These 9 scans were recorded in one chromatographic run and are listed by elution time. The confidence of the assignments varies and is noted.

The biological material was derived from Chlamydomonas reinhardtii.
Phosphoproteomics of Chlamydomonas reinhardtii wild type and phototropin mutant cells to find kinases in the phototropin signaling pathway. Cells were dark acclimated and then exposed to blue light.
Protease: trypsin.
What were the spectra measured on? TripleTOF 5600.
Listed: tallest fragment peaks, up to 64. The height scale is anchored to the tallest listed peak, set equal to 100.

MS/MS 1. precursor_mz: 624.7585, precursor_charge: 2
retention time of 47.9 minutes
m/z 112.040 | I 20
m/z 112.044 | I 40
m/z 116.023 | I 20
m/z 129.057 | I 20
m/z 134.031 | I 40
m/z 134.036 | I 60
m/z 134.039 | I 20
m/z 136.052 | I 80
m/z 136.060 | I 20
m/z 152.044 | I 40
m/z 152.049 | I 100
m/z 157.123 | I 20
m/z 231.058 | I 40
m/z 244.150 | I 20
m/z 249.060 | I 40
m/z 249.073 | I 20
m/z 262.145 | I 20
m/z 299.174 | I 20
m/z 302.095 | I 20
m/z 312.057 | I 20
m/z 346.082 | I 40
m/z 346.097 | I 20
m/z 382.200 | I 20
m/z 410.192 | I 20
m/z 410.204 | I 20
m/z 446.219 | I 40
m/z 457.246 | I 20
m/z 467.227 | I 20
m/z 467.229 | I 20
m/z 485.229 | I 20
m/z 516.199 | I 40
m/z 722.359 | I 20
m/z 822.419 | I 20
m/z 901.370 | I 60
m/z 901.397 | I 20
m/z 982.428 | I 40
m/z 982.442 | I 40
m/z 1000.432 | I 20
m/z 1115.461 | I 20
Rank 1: GAGEGLADDDVDD [0.90]
Chemical formula: C48H73N13O26
Error: +18.8 ppm
Share of listed intensity explained: 22%
Bonds covered: 4 of 12
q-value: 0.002
Assigned peaks: 249.073: y2, 485.229: b6, 901.370: b10, 1000.432: b11, 1115.461: b12, 231.058: y2-H2O, 467.227: b6-H2O, 982.428: b11-H2O, 457.246: a6

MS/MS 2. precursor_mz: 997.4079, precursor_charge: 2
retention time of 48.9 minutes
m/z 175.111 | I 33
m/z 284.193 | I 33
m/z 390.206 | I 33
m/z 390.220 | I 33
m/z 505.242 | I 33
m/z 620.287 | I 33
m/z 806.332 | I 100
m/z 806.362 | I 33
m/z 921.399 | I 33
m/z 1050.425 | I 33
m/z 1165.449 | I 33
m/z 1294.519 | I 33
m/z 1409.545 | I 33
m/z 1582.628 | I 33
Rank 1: LGIEGDDEDEDGEDDTNR [0.60]
Assigned peaks: 390.206: y3, 505.242: y4, 806.332: y7, 284.193: b3

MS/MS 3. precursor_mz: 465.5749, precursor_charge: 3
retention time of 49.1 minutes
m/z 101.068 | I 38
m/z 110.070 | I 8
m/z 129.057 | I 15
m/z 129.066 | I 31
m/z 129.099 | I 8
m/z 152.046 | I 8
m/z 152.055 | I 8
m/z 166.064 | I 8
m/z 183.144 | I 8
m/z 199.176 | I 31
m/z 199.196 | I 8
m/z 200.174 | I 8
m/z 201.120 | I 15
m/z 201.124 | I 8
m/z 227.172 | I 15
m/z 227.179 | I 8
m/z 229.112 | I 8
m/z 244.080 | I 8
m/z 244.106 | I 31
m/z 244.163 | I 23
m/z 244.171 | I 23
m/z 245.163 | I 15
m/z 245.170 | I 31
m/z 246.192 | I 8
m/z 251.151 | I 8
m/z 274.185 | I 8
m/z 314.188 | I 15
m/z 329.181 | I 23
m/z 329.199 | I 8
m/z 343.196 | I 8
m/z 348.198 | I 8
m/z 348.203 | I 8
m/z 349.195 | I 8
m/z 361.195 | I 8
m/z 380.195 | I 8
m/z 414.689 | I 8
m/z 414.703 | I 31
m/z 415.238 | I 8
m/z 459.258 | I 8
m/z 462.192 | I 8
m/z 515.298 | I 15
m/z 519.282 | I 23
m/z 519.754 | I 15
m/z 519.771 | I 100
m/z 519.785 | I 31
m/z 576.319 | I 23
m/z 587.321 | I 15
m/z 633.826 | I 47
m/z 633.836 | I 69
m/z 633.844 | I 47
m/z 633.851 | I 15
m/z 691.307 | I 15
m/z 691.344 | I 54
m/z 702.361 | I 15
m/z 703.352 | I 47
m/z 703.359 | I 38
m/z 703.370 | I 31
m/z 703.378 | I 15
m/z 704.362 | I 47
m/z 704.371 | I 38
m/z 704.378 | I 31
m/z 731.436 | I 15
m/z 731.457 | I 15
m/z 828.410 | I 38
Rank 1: GADLPIHGDGTSVR [0.99]
Chemical formula: C58H95N19O21
Error: +5.6 ppm
Share of listed intensity explained: 31%
Bonds covered: 7 of 13
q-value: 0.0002
Assigned peaks: 274.185: y2, 519.282: y5, 691.344: y7, 828.410: y8, 414.703: y8++, 519.771: y10++, 576.319: y11++, 633.826: y12++, 129.066: b2, 704.371: b7, 348.203: int(PIH), 110.070: Imm-H

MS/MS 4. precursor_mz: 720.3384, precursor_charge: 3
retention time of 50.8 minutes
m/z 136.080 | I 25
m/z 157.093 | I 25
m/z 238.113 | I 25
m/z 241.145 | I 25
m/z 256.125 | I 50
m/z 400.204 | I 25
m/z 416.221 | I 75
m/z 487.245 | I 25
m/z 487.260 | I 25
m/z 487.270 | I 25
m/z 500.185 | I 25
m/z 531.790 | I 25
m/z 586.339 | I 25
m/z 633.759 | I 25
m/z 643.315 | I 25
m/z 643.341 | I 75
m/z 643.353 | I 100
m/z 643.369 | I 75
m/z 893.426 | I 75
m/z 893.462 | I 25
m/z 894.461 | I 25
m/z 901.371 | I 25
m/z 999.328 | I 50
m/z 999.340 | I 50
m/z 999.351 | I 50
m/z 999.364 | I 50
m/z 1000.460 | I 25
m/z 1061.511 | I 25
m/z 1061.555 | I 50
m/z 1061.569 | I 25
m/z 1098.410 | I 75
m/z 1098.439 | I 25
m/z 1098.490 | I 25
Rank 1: RSS(ph)EEGTGDVPASYGVAPSGR [0.35] / RS(ph)SEEGTGDVPASYGVAPSGR [0.30] / RSSEEGT(ph)GDVPASYGVAPSGR [0.25]
The fragments leave the site open.
Assigned peaks for the first candidate: 416.221: y4, 487.260: y5, 586.339: y6, 643.353: y7, 893.462: y9, 1061.555: y11, 999.340: b9, 1098.410: b10, 633.759: b12++, 901.371: b9-H3PO4, 894.461: y9 M+1

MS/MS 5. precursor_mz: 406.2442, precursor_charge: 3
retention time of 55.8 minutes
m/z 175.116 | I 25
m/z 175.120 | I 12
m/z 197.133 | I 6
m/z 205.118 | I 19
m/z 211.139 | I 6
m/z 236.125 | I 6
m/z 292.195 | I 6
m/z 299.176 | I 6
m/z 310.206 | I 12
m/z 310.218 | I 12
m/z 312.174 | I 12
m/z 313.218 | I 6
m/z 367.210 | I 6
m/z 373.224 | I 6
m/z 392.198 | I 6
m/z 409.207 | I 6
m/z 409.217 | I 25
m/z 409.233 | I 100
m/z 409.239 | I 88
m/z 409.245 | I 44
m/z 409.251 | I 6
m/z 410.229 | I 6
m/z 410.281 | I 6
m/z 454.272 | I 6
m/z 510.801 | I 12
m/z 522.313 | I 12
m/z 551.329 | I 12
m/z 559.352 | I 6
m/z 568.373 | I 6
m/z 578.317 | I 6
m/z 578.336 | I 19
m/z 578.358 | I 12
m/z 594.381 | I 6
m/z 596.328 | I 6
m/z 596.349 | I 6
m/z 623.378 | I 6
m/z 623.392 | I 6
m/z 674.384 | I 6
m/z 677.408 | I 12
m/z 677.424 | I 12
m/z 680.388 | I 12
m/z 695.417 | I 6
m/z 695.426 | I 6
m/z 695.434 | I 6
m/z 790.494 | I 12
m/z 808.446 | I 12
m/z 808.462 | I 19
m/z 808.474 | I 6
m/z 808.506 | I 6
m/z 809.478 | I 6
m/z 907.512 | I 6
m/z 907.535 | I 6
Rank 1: VPLVGAGTIPHR [0.99]
Chemical formula: C55H93N17O14
Error: +1.6 ppm
Share of listed intensity explained: 39%
Bonds covered: 9 of 11
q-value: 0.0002
Assigned peaks: 175.120: y1, 312.174: y2, 409.233: y3, 205.118: y3++, 522.313: y4, 680.388: y6, 808.446: y8, 907.512: y9, 510.801: y10++, 373.224: y11+++, 310.218: b3, 695.417: b8, 808.506: b9, 392.198: y3-NH3, 367.210: y7-H2O++, 677.408: b8-H2O, 790.494: b9-H2O

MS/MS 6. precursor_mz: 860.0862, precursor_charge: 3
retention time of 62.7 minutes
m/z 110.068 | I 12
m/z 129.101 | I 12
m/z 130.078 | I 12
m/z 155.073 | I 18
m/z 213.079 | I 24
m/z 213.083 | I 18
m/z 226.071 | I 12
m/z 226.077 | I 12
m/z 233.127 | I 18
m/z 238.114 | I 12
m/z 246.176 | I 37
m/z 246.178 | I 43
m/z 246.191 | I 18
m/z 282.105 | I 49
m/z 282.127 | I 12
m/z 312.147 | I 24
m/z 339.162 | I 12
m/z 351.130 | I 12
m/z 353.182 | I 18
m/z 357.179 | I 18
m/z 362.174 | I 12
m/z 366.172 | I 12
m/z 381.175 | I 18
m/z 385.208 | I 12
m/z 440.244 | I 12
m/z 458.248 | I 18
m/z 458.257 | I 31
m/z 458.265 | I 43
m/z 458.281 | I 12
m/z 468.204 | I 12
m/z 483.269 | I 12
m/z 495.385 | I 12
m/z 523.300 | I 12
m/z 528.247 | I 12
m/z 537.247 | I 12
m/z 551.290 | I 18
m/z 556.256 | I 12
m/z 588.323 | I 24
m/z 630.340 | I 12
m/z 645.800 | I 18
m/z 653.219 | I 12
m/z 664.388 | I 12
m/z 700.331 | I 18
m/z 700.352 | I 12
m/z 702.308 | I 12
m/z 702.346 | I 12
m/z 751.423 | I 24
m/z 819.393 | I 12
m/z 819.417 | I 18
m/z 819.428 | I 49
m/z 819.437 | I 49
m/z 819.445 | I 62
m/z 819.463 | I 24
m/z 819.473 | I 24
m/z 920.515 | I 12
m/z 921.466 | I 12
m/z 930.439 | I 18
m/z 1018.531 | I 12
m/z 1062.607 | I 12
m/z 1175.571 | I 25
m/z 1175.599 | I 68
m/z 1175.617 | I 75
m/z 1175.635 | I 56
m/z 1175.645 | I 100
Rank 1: S(ph)SSPDVSLGKDHIPGTTPYTPDVK [0.50] / SSS(ph)PDVSLGKDHIPGTTPYTPDVK [0.25] / SS(ph)SPDVSLGKDHIPGTTPYTPDVK [0.10]
The fragments leave the site open.
Assigned peaks for the first candidate: 246.178: y2, 458.257: y4, 819.428: y7, 1175.599: y11, 653.219: b6, 702.308: b13++, 129.101: y1-H2O, 440.244: y4-H2O, 353.182: y6-NH3++, 528.247: b11-H3PO4++

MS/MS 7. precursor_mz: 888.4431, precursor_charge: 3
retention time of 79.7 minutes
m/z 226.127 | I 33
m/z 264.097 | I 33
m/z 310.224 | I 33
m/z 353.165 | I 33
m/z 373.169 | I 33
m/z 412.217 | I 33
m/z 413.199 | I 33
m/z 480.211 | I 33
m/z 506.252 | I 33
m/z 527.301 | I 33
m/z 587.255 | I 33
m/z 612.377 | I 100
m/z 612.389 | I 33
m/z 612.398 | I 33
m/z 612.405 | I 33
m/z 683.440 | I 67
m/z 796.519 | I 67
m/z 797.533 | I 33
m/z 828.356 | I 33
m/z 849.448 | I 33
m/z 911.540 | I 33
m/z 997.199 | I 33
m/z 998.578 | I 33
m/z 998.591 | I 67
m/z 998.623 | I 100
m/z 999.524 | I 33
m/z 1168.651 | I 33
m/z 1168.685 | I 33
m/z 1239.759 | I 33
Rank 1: QTSLPS(ph)PNRS(ph)PVAAVSDLAPVIQR [0.20] / QTS(ph)LPSPNRS(ph)PVAAVSDLAPVIQR [0.15] / QTS(ph)LPS(ph)PNRSPVAAVSDLAPVIQR [0.10] / QT(ph)SLPSPNRS(ph)PVAAVSDLAPVIQR [0.10]
The fragments leave the site open.
Assigned peaks for the first candidate: 612.377: y5, 683.440: y6, 796.519: y7, 911.540: y8, 998.578: y9, 1168.685: y11, 412.217: b4-H2O, 413.199: b4-NH3

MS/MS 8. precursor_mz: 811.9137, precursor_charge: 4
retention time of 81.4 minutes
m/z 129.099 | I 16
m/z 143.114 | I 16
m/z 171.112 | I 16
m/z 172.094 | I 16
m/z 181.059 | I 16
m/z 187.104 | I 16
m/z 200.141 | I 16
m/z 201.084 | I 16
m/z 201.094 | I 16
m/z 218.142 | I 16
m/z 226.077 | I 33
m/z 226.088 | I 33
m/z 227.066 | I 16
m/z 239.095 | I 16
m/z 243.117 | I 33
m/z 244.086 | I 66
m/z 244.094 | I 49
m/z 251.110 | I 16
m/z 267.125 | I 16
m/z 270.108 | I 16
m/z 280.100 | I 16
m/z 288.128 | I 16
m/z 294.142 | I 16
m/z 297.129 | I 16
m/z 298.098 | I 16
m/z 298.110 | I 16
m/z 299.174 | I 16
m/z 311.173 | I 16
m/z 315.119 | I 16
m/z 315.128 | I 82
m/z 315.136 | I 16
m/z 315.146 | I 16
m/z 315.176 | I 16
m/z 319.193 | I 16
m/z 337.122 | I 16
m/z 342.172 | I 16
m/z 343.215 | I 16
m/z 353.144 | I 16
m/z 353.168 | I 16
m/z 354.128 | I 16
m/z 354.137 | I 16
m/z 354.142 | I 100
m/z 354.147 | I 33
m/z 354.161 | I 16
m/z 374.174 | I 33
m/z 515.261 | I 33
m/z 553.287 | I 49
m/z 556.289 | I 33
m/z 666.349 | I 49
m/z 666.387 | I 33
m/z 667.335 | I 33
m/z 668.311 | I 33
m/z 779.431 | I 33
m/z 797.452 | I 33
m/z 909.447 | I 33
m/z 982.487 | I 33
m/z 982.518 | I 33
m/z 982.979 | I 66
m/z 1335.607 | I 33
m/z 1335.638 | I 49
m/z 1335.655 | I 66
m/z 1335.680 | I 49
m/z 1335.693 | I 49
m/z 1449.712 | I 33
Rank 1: QNQVTILANEAVSAENINPEEAKDAFETAK [0.60]
Assigned peaks: 319.193: y3, 666.349: y6, 1335.638: y12, 1449.712: y13, 797.452: b7, 982.518: b9, 200.141: y2-H2O, 354.142: b3-NH3, 667.335: b6-NH3, 779.431: b7-H2O, 315.128: int(ANE)

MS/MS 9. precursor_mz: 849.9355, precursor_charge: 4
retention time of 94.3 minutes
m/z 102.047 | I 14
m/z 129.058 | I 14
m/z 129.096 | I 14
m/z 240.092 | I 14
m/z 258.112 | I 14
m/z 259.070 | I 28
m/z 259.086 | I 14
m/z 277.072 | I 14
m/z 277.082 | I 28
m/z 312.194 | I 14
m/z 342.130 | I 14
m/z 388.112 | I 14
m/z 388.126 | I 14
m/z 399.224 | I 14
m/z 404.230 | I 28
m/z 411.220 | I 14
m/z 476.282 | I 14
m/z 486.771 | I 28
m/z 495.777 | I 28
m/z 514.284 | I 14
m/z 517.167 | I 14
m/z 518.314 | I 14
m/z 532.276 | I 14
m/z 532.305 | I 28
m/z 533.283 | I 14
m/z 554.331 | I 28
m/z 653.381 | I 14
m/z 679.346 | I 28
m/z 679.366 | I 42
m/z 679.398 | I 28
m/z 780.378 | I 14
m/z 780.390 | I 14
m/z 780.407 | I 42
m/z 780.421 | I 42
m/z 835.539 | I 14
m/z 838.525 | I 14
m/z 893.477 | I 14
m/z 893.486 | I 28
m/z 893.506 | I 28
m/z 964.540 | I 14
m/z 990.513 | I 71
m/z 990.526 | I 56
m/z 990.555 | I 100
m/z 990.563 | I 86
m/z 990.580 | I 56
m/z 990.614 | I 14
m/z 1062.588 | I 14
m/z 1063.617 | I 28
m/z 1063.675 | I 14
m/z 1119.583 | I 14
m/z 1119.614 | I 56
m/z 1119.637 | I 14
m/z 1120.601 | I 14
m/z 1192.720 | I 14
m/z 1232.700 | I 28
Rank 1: KPQTVVVT(ph)EVEEM(ox)EVEQIIEPLTFQSAAR [0.75] / KPQT(ph)VVVTEVEEM(ox)EVEQIIEPLTFQSAAR [0.15]
The fragments leave the site open.
Assigned peaks for the first candidate: 404.230: y4, 532.276: y5, 679.346: y6, 780.407: y7, 893.486: y8, 990.526: y9, 495.777: y9++, 1119.583: y10, 554.331: b5, 486.771: y9-H2O++, 964.540: b9-H3PO4, 1063.617: b10-H3PO4, 532.305: b10-H3PO4++, 312.194: int(PLT)